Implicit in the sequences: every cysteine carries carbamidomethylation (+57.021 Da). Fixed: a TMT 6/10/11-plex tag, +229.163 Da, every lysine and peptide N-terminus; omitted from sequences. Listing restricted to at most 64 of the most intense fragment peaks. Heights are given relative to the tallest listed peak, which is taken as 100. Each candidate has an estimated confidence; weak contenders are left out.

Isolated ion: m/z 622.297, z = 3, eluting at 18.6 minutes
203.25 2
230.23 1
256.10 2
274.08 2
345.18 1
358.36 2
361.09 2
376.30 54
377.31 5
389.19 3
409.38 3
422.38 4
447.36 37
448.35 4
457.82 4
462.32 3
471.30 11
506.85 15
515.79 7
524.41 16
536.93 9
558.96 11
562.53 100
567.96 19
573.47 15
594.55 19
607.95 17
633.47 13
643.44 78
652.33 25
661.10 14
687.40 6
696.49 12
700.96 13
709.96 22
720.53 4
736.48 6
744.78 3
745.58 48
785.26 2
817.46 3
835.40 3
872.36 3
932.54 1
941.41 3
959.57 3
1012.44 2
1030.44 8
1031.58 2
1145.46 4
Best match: QLS[+79.9663]M[+15.9949]SSADSADAK
Confidence in the match: 85%
Close rivals: QLSM[+15.9949]S[+79.9663]SADSADAK (prob. 10%)
Too few site-determining ions to place the modification firmly.
Mods: phosphorylation on S3 and oxidation on M4
Calculated mass: 1863.8691 Da
Cleavages seen: 10 of 12
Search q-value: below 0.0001
Species: Homo sapiens
Neutral mass: 1863.869 Da
Order taken from the database: Q1-L2, S3-M4
Fragment assignments (first sequence):
376.30,y1
377.31,y1 M+1
409.38,y6-H2O++
447.36,y2
448.35,y2 M+1
471.30,b2
506.85,b7-H2O++
515.79,b7++
524.41,b8-H3PO4++
562.53,y3
567.96,b9-H3PO4++
573.47,b8++
607.95,b9-H2O++
633.47,y4
643.44,b10-H2O++
652.33,b10++
661.10,b11-H3PO4++
687.40,b4-H3PO4
696.49,b12-H3PO4++
700.96,b11-H2O++
709.96,b11++
720.53,y5
736.48,b12-H2O++
745.58,b12++
785.26,b4
817.46,y6-H2O
835.40,y6
872.36,b5
932.54,b7-H3PO4
941.41,b6-H2O
959.57,b6
1030.44,b7
1031.58,b7 M+1
1145.46,b8

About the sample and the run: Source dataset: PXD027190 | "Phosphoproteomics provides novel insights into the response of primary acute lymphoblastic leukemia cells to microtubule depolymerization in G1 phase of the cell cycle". The sample comes from Homo sapiens. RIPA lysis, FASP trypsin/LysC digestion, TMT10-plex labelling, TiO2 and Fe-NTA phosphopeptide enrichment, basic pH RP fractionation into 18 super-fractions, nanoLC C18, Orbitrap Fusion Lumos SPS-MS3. Enzymatic digestion was performed using trypsin. The measurements were made on Orbitrap Fusion Lumos. Fragment tolerance: 0.5 m/z.